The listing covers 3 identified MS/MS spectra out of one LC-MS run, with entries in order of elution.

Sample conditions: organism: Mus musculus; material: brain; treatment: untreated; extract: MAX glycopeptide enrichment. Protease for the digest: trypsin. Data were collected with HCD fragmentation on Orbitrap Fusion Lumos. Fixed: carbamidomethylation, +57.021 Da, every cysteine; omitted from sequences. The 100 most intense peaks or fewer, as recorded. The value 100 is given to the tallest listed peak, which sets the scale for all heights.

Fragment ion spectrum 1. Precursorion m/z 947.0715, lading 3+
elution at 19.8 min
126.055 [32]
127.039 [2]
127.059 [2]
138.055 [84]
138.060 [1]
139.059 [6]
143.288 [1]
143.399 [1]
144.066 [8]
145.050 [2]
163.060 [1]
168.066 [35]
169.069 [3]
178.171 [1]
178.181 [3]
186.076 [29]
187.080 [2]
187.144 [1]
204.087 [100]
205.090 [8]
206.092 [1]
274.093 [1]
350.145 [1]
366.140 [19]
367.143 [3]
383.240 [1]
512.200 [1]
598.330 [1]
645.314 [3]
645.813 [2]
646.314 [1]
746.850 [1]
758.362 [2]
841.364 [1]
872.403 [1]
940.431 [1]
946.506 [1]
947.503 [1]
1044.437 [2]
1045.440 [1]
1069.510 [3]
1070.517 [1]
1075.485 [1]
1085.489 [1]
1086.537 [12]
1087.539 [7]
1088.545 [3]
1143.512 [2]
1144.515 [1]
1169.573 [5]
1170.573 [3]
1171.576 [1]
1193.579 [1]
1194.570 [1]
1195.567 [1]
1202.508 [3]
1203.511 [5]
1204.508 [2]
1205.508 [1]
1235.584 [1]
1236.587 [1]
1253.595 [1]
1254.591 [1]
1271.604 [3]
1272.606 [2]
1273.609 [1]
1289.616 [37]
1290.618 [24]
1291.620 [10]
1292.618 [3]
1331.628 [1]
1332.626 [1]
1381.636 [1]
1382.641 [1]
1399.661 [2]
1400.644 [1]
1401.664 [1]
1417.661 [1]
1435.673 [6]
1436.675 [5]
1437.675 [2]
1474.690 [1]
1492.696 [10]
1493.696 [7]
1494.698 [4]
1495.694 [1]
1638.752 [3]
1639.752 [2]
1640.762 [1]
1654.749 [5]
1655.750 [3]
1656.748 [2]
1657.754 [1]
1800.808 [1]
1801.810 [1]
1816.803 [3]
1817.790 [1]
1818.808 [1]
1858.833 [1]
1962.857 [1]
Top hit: TLNCSGAHVK with an N-glycan of about 1753 Da, composition not settled 90%
Annotated peaks:
| m/z | ion |
|---|---|
| 138.055 | oxonium HexNAc fragment |
| 139.059 | oxonium HexNAc fragment 13C |
| 144.066 | oxonium HexNAc fragment |
| 168.066 | oxonium HexNAc-2H2O |
| 169.069 | oxonium HexNAc-2H2O 13C |
| 186.076 | oxonium HexNAc-H2O |
| 187.080 | oxonium HexNAc-H2O 13C |
| 187.144 | a2 |
| 204.087 | oxonium HexNAc |
| 205.090 | oxonium HexNAc 13C |
| 206.092 | oxonium HexNAc 13C2 |
| 366.140 | oxonium HexHexNAc |
| 367.143 | oxonium HexHexNAc 13C |
| 383.240 | y3 |
| 598.330 | y6 |
| 645.314 | Y1++ |
| 645.813 | Y1++ 13C |
| 646.314 | Y1++ 13C2 |
| 746.850 | Y2++ |
| 758.362 | y7 |
| 841.364 | b8 |
| 940.431 | b9 |
| 1086.537 | Y0 |
| 1087.539 | Y0 13C |
| 1088.545 | Y0 13C2 |
| 1289.616 | Y1 |
| 1290.618 | Y1 13C |
| 1291.620 | Y1 13C2 |
| 1292.618 | Y1 13C3 |
| 1435.673 | Y1+Fuc |
| 1436.675 | Y1+Fuc 13C |
| 1437.675 | Y1+Fuc 13C2 |
| 1492.696 | Y2 |
| 1493.696 | Y2 13C |
| 1494.698 | Y2 13C2 |
| 1495.694 | Y2 13C3 |
| 1638.752 | Y2+Fuc |
| 1639.752 | Y2+Fuc 13C |
| 1640.762 | Y2+Fuc 13C2 |
| 1654.749 | Y3 |
| 1655.750 | Y3 13C |
| 1656.748 | Y3 13C2 |
| 1657.754 | Y3 13C3 |
| 1816.803 | Y4 |

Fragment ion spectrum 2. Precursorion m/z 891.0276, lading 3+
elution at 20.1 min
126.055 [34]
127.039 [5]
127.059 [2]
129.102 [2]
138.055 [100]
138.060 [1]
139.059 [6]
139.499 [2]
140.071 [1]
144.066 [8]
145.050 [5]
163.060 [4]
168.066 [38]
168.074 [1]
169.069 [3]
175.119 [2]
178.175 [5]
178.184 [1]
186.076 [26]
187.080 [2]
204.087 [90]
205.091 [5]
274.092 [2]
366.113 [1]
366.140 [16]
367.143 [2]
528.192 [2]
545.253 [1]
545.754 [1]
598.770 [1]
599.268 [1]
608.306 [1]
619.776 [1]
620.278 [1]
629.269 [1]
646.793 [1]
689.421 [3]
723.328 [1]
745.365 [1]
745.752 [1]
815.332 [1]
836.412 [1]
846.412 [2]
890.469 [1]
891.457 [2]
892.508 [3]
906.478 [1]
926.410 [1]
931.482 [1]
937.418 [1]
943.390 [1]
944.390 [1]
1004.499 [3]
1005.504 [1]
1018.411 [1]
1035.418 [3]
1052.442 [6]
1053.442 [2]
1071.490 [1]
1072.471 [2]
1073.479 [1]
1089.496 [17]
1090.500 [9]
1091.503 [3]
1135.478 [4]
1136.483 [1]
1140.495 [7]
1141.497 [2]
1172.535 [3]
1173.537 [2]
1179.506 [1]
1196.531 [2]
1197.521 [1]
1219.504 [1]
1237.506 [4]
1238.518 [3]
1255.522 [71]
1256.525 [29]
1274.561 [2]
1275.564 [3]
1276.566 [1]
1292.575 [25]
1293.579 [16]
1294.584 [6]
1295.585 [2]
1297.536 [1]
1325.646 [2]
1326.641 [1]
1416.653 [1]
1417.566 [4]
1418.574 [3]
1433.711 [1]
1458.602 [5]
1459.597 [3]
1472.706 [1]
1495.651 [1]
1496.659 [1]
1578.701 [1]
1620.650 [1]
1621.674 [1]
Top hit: N(+1581.56)ETHFDAGAK 90%
Matched intensity: 59%; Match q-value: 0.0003; Residues the ladder does not order: N1-E2, F5-A9
Annotated peaks:
| m/z | ion |
|---|---|
| 129.102 | y1-H2O |
| 138.055 | oxonium HexNAc fragment |
| 139.059 | oxonium HexNAc fragment 13C |
| 144.066 | oxonium HexNAc fragment |
| 168.066 | oxonium HexNAc-2H2O |
| 169.069 | oxonium HexNAc-2H2O 13C |
| 186.076 | oxonium HexNAc-H2O |
| 187.080 | oxonium HexNAc-H2O 13C |
| 204.087 | oxonium HexNAc |
| 205.091 | oxonium HexNAc 13C |
| 366.140 | oxonium HexHexNAc |
| 367.143 | oxonium HexHexNAc 13C |
| 528.192 | oxonium Hex2HexNAc |
| 545.253 | Y0++ |
| 545.754 | Y0++ 13C |
| 608.306 | y6 |
| 646.793 | Y1++ |
| 745.365 | y7 |
| 846.412 | y8 |
| 943.390 | b9 |
| 944.390 | b9 13C |
| 1089.496 | Y0 |
| 1090.500 | Y0 13C |
| 1091.503 | Y0 13C2 |
| 1292.575 | Y1 |
| 1293.579 | Y1 13C |
| 1294.584 | Y1 13C2 |
| 1295.585 | Y1 13C3 |
| 1495.651 | Y2 |
| 1496.659 | Y2 13C |

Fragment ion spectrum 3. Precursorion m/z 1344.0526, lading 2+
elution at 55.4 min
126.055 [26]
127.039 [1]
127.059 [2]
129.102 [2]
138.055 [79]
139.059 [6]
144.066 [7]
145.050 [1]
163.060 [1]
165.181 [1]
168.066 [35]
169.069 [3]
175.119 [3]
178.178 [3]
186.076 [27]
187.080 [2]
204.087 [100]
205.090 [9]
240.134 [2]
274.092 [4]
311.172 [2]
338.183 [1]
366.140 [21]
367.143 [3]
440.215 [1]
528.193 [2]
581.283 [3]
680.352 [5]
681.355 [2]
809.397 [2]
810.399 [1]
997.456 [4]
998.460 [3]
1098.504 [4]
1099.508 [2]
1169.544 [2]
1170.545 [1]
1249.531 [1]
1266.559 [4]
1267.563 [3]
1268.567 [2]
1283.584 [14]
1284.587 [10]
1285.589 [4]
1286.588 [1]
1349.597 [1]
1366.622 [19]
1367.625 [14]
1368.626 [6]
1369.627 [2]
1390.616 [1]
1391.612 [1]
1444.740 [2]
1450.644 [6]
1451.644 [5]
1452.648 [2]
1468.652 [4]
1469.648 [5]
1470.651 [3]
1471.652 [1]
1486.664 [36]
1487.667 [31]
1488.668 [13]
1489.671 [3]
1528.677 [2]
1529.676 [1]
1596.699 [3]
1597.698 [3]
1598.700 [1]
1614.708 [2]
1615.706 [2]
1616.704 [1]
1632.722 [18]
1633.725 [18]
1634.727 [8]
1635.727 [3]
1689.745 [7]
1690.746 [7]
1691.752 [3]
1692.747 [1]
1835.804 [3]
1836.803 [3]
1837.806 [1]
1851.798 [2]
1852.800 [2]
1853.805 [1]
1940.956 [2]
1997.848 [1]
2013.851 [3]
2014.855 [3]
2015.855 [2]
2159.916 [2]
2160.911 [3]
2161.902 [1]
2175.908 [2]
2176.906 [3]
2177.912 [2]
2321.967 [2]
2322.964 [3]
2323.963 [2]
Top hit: N(+1403.51)ATGMEVGWYR 90%
Matched intensity: 77%; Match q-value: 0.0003; Residues the ladder does not order: G4-M5, G8-W9
Annotated peaks:
| m/z | ion |
|---|---|
| 138.055 | oxonium HexNAc fragment |
| 139.059 | oxonium HexNAc fragment 13C |
| 144.066 | oxonium HexNAc fragment |
| 168.066 | oxonium HexNAc-2H2O |
| 169.069 | oxonium HexNAc-2H2O 13C |
| 175.119 | y1 |
| 186.076 | oxonium HexNAc-H2O |
| 187.080 | oxonium HexNAc-H2O 13C |
| 204.087 | oxonium HexNAc |
| 205.090 | oxonium HexNAc 13C |
| 338.183 | y2 |
| 366.140 | oxonium HexHexNAc |
| 367.143 | oxonium HexHexNAc 13C |
| 528.193 | oxonium Hex2HexNAc |
| 581.283 | y4 |
| 680.352 | y5 |
| 681.355 | y5 13C |
| 809.397 | y6 |
| 810.399 | y6 13C |
| 997.456 | y8 |
| 998.460 | y8 13C |
| 1098.504 | y9 |
| 1099.508 | y9 13C |
| 1169.544 | y10 |
| 1170.545 | y10 13C |
| 1283.584 | Y0 |
| 1284.587 | Y0 13C |
| 1285.589 | Y0 13C2 |
| 1286.588 | Y0 13C3 |
| 1486.664 | Y1 |
| 1487.667 | Y1 13C |
| 1488.668 | Y1 13C2 |
| 1489.671 | Y1 13C3 |
| 1632.722 | Y1+Fuc |
| 1633.725 | Y1+Fuc 13C |
| 1634.727 | Y1+Fuc 13C2 |
| 1635.727 | Y1+Fuc 13C3 |
| 1689.745 | Y2 |
| 1690.746 | Y2 13C |
| 1691.752 | Y2 13C2 |
| 1692.747 | Y2 13C3 |
| 1835.804 | Y2+Fuc |
| 1836.803 | Y2+Fuc 13C |
| 1837.806 | Y2+Fuc 13C2 |
| 1851.798 | Y3 |
| 1852.800 | Y3 13C |
| 1853.805 | Y3 13C2 |
| 2013.851 | Y4 |
| 2014.855 | Y4 13C |
| 2015.855 | Y4 13C2 |
| 2175.908 | Y5 |
| 2176.906 | Y5 13C |
| 2177.912 | Y5 13C2 |